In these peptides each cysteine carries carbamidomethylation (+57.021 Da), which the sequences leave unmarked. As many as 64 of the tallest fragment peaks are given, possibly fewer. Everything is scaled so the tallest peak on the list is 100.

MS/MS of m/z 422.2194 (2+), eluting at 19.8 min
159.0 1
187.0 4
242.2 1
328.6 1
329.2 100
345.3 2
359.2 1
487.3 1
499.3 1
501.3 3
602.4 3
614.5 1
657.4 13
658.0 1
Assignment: GEGTPQVR
ID confidence: 35%
Observed mass: 842.424 Da
Marked peaks:
y6: 657.4
y6²⁺: 329.2
b2: 187.0

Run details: Peptides were produced with trypsin as the protease. Expect fragment mass errors of up to 0.5 m/z.